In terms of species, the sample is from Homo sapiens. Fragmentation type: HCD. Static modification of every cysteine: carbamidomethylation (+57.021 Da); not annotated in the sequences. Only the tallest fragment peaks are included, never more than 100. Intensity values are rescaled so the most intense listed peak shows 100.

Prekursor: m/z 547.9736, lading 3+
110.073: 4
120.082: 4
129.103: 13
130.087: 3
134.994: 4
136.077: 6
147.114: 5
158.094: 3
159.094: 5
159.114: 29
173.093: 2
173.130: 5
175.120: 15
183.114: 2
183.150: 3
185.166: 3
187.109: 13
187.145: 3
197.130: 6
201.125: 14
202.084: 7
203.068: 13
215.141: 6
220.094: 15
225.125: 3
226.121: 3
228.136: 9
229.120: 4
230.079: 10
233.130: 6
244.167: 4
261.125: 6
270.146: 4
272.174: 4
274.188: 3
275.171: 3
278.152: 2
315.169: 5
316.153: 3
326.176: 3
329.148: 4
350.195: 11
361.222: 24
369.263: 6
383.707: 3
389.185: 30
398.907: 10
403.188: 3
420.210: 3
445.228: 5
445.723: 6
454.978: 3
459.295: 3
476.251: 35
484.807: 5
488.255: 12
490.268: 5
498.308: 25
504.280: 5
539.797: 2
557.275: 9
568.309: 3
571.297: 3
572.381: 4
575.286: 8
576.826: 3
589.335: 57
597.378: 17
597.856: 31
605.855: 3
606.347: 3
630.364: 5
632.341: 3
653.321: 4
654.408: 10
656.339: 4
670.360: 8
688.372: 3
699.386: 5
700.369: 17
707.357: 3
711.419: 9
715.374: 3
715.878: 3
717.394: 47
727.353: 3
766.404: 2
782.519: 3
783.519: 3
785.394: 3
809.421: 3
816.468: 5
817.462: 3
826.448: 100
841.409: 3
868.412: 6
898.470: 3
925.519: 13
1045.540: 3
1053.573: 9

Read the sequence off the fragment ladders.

The neutral mass calculated from the precursor m/z 547.9736 and charge 3+ is 1640.899 Da.

The y-ion series, read from the C-terminus, with a start of 19.018 (water plus a proton):
y1 175.120: +156.102 = R
y2 274.188: +99.068 = V
y3 361.222: +87.034 = S
y4 476.251: +115.029 = D
y5 589.335: +113.084 = L/I
y6 717.394: +128.059 = Q
y7 816.468: +99.074 = V
y ion 1045.540: +229.072 = possibly D + N (order not shown)
Difference between MH+ and the last y ion: 596.37 = residues not identified by this step

b ladder, read from the N-terminal end, beginning with a proton (1.007):
b ion 369.263: +368.256 = residues not identified by this step
b ion 498.308: +129.045 = E
b ion 597.378: +99.070 = V
b ion 711.419: +114.041 = possibly N, or G + G
b ion 826.448: +115.029 = D
b ion 925.519: +99.071 = V
b ion 1053.573: +128.054 = Q

The steps fix {368.256}EV{114.041}DVQLDSVR, where a mass stands for residues that they leave open. Mass does not tell L from I, so L stands for either.

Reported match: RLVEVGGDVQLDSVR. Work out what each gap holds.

- RLV: calculated 368.254, observed 368.256
- GG: calculated 114.043, observed 114.041
Its calculated mass is 1640.885 Da, and the precursor gives 1640.899.

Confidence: 99%
Ion assignments:
  158.094 y1-NH3
  159.114 SV-CO internal
  175.120 y1
  187.109 SV internal
  201.125 VE-CO internal
  203.068 DS internal
  228.136 VQ internal
  229.120 VE internal
  230.079 GGD internal
  274.188 y2
  316.153 LDS internal
  329.148 VGGD internal
  350.195 y6-H2O^2+
  361.222 y3
  369.263 b3
  476.251 y4
  498.308 b4
  589.335 y5
  597.378 b5
  632.341 b12-H2O^2+
  699.386 y6-H2O
  700.369 y6-NH3
  711.419 b7
  717.394 y6
  809.421 b8-NH3
  816.468 y7
  826.448 b8
  925.519 b9
  1045.540 y10
  1053.573 b10